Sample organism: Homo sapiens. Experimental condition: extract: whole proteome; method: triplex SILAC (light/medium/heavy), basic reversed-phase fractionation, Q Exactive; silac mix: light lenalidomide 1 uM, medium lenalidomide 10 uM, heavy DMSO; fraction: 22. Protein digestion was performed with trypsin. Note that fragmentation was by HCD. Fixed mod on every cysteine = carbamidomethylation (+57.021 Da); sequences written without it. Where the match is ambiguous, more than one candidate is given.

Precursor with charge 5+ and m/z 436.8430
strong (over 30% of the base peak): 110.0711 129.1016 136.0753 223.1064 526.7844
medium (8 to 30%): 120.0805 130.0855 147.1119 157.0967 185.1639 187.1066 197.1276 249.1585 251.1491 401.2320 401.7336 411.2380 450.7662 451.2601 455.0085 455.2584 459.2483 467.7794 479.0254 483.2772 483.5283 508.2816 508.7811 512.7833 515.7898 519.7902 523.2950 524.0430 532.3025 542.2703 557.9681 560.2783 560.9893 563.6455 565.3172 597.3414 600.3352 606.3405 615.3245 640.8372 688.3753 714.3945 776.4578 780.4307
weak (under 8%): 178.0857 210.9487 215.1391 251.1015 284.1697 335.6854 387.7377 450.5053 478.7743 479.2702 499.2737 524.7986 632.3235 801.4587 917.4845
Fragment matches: 110.0711 H immonium; 120.0805 F immonium; 129.1016 y1-18; 130.0855 y1-17; 136.0753 Y immonium; 147.1119 y1; 223.1064 a2; 251.1015 b2; 251.1491 int IH; 284.1697 y2; 335.6854 y5-18^2; 401.2320 y6^2; 450.7662 y7^2; 499.2737 y8-18^2; 508.2816 y8^2; 508.7811 y8^2 M+1; 526.7844 b9^2; 542.2703 y4-18; 560.2783 y4; 606.3405 y15^3; 632.3235 b11-17^2; 640.8372 b11^2; 688.3753 y5; 801.4587 y6
Likeliest peptide: SYIHIRPGQLDVLKEFHK (confidence 99%)
Modifications: none
Elemental formula: C101H158N28O26
Precursor mass error: -5.3 ppm
Backbone bonds with an ion: 10 of 17
Protein match: Phosphatidylglycerophosphatase and protein-tyrosine phosphatase 1 (PTPMT1, Q8WUK0)
Location: 167-184
Measured neutral mass: 2179.179 Da